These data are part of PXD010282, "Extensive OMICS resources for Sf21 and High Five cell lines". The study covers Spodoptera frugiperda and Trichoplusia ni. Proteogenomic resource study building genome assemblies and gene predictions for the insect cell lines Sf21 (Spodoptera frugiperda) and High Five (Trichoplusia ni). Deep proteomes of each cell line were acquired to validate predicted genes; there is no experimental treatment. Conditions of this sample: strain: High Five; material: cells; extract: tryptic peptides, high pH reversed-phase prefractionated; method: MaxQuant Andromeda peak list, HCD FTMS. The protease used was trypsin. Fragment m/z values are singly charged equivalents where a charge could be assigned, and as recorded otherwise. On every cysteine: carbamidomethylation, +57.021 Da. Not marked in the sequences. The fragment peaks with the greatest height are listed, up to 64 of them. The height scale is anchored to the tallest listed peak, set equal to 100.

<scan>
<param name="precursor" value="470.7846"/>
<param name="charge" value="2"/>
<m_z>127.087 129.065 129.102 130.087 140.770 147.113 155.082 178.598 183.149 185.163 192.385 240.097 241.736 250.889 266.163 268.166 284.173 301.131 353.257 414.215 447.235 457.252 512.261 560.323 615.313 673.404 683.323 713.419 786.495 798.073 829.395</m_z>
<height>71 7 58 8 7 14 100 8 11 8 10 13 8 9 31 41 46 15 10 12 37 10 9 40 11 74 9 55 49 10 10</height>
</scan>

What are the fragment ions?
147.113 (y(1) +K) | 284.173 (y(2) +H) | 447.235 (y(3) +Y) | 560.323 (y(4) +I) | 673.404 (y(5) +I) | 786.495 (y(6) +L) | 155.082 (b(2) +GP) | 268.166 (b(3) +L) | 129.102 (y(1)-H2O) | 130.087 (y(1)-NH3) | 266.163 (y(2)-H2O) | 127.087 (a(2)) | 301.131 (int. YH) | 414.215 (int. IYH)

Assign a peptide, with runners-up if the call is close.
GPLIIYHK - firm

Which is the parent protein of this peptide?
LOW QUALITY PROTEIN: 60S ribosomal protein L4 (LOC118281114, A0A9R0F2P5, Spodoptera frugiperda), residues 204 to 211 (other genes whose proteins hold it: 1).

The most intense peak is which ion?
The ion b(2) accounts for m/z 155.082: the first 2 residues (GP), charge 1+.

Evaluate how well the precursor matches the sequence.
With a calculated m/z of 470.7844, the error comes to +0.5 ppm.

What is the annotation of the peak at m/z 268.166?
That peak, m/z 268.166, is b(3): the first 3 residues (GPL), charge 1+.